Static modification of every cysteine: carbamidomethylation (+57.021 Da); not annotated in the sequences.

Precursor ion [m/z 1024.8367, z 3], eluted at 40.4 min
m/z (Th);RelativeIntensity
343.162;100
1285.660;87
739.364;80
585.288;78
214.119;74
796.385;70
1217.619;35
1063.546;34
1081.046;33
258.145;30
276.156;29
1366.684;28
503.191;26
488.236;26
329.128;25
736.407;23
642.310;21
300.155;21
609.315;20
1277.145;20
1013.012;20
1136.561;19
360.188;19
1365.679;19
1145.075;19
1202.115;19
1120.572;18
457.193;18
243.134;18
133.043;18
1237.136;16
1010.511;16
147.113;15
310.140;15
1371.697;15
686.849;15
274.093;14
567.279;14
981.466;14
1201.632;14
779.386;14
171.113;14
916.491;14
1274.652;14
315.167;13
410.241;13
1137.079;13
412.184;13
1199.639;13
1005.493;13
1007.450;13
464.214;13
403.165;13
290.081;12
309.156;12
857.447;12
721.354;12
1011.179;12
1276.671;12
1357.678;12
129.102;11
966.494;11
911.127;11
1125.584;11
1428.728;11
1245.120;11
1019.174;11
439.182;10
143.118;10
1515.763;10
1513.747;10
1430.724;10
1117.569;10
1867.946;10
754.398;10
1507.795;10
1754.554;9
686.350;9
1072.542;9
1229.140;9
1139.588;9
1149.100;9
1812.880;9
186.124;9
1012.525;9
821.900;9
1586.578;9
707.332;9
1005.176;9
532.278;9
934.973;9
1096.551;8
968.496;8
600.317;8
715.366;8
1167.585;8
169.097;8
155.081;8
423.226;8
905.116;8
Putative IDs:
#1 (+43.01)-GLECPALQHRPSPASGPGPGPGLGPGPPDEK | 0.99
PTMs: carbamylation on the N-terminus; Molecular formula: C132H206N40O43S; Error: -0.0 ppm; Bonds covered: 24 of 30; Protein: Rho GTPase-activating protein 30 (ARHGAP30, Q7Z6I6); Protein's organism: Homo sapiens; Observed mass: 3071.488 Da; Order not shown by the fragments: G1-L2, P11-A14, G22-L23, P28-D29
Marked peaks: 129.10 is y1-H2O | 133.04 is immonium C(cam) | 143.12 is int GL-CO | 147.11 is y1 | 155.08 is int GP | 169.10 is int PA | 171.11 is int GL | 186.12 is a2 | 214.12 is b2 | 243.13 is int LE | 258.15 is y2-H2O | 276.16 is y2 | 290.08 is int EC | 309.16 is int GPGP | 310.14 is int PPD | 315.17 is a3 | 329.13 is int CPA | 343.16 is b3 | 403.17 is int LEC | 410.24 is int PALQ | 439.18 is int PPDE | 464.21 is int PGPPD | 488.24 is y4 | 503.19 is b4 | 532.28 is y11++ | 567.28 is y5-H2O | 585.29 is y5 | 600.32 is y13-H2O++ | 609.32 is y13++ | 642.31 is y6 | 686.35 is y15++ | 686.85 is y15++ iso1 | 721.35 is y7-H2O | 739.36 is y7 | 779.39 is b14++ | 796.39 is y8 | 966.49 is y10 | 1005.49 is b20++ | 1012.53 is y22++ | 1019.17 is precursor-NH3+++ | 1063.55 is y11 | 1072.54 is y23-NH3++ | 1081.05 is y23++ | 1120.57 is y12 | 1136.56 is y24-NH3++ | 1145.08 is y24++ | 1167.59 is b24++ | 1201.63 is y25++ | 1217.62 is y13 | 1237.14 is y26++ | 1274.65 is y14 | 1276.67 is y27-H2O++ | 1277.15 is y27-NH3++ | 1285.66 is y27++ | 1365.68 is y28++ | 1371.70 is y15 | 1428.73 is y16 | 1515.76 is y17 | 1867.95 is y21

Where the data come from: The material is from Homo sapiens. Sample conditions: clinical group: histologically normal; time: adult; material: monocytes; extract: basic reversed-phase peptide fractionation; method: basic reversed-phase fractionation, LTQ Orbitrap Elite; fraction: 08. The proteins underwent trypsin digestion. Dissociation method: HCD.